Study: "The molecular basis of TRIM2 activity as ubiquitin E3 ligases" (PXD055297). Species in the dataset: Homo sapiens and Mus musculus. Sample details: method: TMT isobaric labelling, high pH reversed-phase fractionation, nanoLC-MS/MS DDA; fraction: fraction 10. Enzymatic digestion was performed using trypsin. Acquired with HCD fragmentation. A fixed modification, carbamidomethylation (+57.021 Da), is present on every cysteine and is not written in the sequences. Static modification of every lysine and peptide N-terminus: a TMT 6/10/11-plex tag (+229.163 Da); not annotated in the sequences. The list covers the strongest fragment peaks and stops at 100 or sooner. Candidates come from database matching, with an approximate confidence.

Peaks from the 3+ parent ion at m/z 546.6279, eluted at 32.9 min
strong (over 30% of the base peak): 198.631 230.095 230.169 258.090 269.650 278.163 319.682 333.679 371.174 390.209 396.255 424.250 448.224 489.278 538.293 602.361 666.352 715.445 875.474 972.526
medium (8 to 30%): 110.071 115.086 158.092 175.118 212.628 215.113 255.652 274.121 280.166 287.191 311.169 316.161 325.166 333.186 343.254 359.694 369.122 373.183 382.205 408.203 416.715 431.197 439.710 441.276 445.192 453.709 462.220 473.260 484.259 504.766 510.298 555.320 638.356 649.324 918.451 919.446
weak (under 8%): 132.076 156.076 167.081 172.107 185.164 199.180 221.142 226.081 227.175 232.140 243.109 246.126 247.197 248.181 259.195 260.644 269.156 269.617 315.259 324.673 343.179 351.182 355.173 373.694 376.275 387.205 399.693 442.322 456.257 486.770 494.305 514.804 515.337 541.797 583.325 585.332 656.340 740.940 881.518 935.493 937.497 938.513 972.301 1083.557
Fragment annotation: 175.118 -> y1, 232.140 -> y2, 333.186 -> y3, 390.209 -> y4, 489.278 -> y5, 602.361 -> y6, 715.445 -> y7, 875.474 -> y8, 972.526 -> y9, 486.770 -> y9++, 287.191 -> b1, 424.250 -> b2, 212.628 -> b2++, 538.293 -> b3, 269.650 -> b3++, 666.352 -> b4, 333.679 -> b4++, 382.205 -> b5++, 462.220 -> b6++, 158.092 -> y1-NH3, 215.113 -> y2-NH3, 316.161 -> y3-NH3, 373.183 -> y4-NH3, 585.332 -> y6-NH3, 1083.557 -> y10-NH3, 541.797 -> y10-H2O++, 260.644 -> b3-H2O++, 649.324 -> b4-NH3, 324.673 -> b4-H2O++, 325.166 -> b4-NH3++, 373.694 -> b5-NH3++, 453.709 -> b6-NH3++, 259.195 -> a1, 396.255 -> a2, 510.298 -> a3, 638.356 -> a4, 199.180 -> internal-LL-CO, 227.175 -> internal-LL, 230.095 -> internal-PC-CO, 243.109 -> internal-NQ, 246.126 -> internal-CL-CO, 258.090 -> internal-PC, 274.121 -> internal-CL, 371.174 -> internal-PCL, 387.205 -> internal-CLL, 484.259 -> internal-PCLL, 583.325 -> internal-PCLLV, 110.071 -> immonium H, 230.169 -> whole tag
Top candidate: GHNQPCLLVGTGR 99%
Calculated mass: 1636.8670 Da; Error: -3.2 ppm; Share of listed intensity explained: 71%; Backbone bonds with an ion: 12 of 12; Taxon: Mus musculus; Stretches of unproven order: none